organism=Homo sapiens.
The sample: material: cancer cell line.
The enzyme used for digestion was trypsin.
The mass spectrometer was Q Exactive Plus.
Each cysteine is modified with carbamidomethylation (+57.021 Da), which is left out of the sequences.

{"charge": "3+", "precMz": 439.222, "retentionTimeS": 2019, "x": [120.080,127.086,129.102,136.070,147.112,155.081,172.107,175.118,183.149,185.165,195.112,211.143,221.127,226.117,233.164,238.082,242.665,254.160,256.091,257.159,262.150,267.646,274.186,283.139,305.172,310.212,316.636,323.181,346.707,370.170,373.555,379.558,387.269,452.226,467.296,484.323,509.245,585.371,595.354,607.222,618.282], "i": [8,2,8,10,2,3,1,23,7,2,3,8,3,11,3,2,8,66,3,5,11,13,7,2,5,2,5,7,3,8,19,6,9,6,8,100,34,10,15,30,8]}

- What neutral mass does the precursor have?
  1314.644 Da = 3 × (m/z − 1.00728).

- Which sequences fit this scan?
  * RPS[+79.9663]EGPQPLVR (prob. 99%)

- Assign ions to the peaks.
  127.086 -> int GP-CO, 155.081 -> int GP, 175.118 -> y1, 183.149 -> int PL-CO, 211.143 -> int PL, 226.117 -> int PQ, 242.665 -> y4++, 254.160 -> b2, 257.159 -> y2-NH3, 274.186 -> y2, 283.139 -> int GPQ, 310.212 -> int PLV, 323.181 -> b3-H3PO4, 346.707 -> y6-NH3++, 387.269 -> y3, 452.226 -> b4-H3PO4, 467.296 -> y4-NH3, 484.323 -> y4, 509.245 -> b5-H3PO4, 595.354 -> y5-NH3, 607.222 -> b5

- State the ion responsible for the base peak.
  The identity of the m/z 484.323 peak is y4: the last 4 residues (PLVR), charge 1+.

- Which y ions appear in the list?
  y1, y2, y3 and y4.

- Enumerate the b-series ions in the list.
  b2 and b5.